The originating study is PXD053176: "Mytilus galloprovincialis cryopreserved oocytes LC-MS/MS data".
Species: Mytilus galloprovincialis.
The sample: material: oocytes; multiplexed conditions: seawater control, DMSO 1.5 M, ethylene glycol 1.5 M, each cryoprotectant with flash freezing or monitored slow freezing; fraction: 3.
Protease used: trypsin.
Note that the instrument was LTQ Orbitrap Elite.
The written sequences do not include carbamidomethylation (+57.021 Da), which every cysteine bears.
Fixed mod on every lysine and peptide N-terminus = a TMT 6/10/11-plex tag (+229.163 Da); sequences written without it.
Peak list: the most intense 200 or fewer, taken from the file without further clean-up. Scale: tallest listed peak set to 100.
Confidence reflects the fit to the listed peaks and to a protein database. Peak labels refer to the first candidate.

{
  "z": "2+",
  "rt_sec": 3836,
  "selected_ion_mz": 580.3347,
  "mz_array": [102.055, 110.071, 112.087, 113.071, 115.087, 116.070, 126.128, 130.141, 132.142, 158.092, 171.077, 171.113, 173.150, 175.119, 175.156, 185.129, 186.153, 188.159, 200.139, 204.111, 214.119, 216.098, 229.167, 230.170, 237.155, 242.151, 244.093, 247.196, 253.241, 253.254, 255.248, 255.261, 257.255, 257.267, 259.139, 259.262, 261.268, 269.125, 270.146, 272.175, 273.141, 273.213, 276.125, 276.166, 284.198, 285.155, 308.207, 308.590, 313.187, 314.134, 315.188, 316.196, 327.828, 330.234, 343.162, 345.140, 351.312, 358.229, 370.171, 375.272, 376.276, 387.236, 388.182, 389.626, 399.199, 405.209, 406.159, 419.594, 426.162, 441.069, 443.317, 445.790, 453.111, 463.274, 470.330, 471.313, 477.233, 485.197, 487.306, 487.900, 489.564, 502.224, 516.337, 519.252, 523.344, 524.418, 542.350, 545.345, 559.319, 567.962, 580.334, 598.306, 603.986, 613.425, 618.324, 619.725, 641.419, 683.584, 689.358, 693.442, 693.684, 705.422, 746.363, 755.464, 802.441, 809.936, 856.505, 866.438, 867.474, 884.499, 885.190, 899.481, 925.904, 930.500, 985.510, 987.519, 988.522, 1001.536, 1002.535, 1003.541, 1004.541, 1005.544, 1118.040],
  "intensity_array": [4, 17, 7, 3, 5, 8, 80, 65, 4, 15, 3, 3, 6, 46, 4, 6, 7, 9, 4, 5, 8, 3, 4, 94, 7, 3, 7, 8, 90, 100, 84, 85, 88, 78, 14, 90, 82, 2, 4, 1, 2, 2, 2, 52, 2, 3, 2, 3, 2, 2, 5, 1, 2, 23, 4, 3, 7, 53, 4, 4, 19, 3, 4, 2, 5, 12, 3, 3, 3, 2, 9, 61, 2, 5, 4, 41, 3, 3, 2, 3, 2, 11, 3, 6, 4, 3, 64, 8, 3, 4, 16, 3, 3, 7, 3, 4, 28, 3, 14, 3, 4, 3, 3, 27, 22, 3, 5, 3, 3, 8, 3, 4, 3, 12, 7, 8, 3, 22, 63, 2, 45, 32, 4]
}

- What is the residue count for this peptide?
  It contains 8 residues.

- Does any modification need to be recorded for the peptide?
  No, there is none to report.

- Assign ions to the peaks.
  102.055 → imm(E)
112.087 → imm(R-NH3)
126.128 → reporter
130.141 → reporter
158.092 → y1-NH3
175.119 → y1
230.170 → whole tag
259.139 → y2-NH3
276.166 → y2
284.198 → internal IAV
285.155 → internal AVN
330.234 → a1
343.162 → internal VNE
345.140 → internal NET
358.229 → b1
388.182 → y3-NH3
405.209 → y3
443.317 → a2
471.313 → b2
502.224 → y4-NH3
519.252 → y4
542.350 → b3
580.334 → parent 2+
613.425 → a4
618.324 → y5
641.419 → b4
689.358 → y6
755.464 → b5
802.441 → y7
856.505 → a6
867.474 → b6-NH3
884.499 → b6

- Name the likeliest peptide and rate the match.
  QIAVNETR (confidence 99%)